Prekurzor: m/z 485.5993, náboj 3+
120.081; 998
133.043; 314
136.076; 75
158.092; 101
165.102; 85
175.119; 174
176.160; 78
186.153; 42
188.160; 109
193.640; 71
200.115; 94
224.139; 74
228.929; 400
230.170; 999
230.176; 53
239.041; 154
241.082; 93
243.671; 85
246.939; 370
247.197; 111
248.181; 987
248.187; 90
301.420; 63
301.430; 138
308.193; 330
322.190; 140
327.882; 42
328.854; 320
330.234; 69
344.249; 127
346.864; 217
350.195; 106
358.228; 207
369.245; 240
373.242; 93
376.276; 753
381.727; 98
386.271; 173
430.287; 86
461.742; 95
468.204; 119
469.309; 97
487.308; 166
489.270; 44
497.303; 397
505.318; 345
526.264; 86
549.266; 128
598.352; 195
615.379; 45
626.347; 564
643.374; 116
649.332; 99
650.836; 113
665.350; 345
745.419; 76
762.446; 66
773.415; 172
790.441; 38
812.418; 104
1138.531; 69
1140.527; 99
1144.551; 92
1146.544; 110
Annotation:
mz,ion
376.276,y1 +K(tmt)
505.318,y2 +E
665.350,y3 +C(cam)
812.418,y4 +F
386.271,b1 +(tmt)-R
193.640,b1++
643.374,b3 +QE
322.190,b3++
790.441,b4 +F
487.308,y2-H2O
497.303,b2-NH3
626.347,b3-NH3
773.415,b4-NH3
615.379,a3
762.446,a4
120.081,immonium F
133.043,immonium C(cam)
230.170,tag ion
Likeliest peptide: (tmt)-RQEFC(cam)EK(tmt) (prob. 0.99)
Modified residues: a TMT 6/10/11-plex tag on the N-terminus, carbamidomethylation on C5 and a TMT 6/10/11-plex tag on K7
Precursor error: +0.5 ppm
Protein: Sacsin (Sacs, Q9JLC8)
Protein positions: 2442-2448
Protein's organism: Mus musculus
Observed mass: 1453.776 Da
Order not shown by the fragments: Q2-E3

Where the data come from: Sampled organism(s): Mus musculus. The sample: run type: fraction series; material: hippocampus; time: 12 months of age; extract: RIPA-insoluble fraction (8 M urea, 2% SDS); tmt mix: wild type and N40K transgenic; fraction: 36. Proteins were cut into peptides with trypsin. Peptides were fragmented with HCD and the spectra were recorded on Q Exactive HF.